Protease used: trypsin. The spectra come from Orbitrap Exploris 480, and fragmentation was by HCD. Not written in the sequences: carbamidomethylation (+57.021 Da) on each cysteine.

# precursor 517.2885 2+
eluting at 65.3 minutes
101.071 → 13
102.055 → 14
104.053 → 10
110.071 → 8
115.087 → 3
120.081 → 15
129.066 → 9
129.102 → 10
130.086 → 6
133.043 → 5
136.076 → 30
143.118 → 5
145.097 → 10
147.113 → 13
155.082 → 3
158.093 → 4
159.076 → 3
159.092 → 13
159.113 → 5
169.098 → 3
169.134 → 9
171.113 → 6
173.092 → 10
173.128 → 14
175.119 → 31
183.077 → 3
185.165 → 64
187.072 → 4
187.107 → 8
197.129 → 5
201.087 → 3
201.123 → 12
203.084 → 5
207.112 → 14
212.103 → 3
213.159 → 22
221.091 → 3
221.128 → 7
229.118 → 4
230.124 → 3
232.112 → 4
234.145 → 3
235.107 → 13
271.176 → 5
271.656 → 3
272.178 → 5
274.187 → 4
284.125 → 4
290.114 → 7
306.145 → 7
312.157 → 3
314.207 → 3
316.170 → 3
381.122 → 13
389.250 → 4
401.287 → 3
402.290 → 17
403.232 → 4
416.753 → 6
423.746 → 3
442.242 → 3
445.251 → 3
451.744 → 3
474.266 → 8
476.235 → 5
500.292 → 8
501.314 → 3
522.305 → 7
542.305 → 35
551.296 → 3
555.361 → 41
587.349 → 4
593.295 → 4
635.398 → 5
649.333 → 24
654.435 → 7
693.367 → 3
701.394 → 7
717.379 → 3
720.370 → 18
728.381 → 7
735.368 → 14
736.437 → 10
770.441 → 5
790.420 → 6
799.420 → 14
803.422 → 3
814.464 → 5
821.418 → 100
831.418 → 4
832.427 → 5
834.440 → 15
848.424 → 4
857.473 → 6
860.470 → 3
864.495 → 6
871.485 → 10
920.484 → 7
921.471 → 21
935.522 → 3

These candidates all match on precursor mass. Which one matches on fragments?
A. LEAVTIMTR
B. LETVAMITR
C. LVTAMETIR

C = LVTAMETIR. A count of matched b and y ions gives 2 for A, 3 for B and 8 for C.

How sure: 99%
Fragment annotation: imm. E (102.055), imm. M (104.053), y1-NH3 (158.093), y1 (175.119), a2 (185.165), b2 (213.159), y2-NH3 (271.176), b3 (314.207), y3 (389.250), y8-H2O^2 (451.744), y5 (649.333), y6 (720.370), y7 (821.418), y8 (920.484)
Probably mixed in: YGCVPIVAR, 2+, precursor 517.78. Ions: b2 (221.091), b3 (381.122), y5 (555.361), y7 (814.464), y8 (871.485)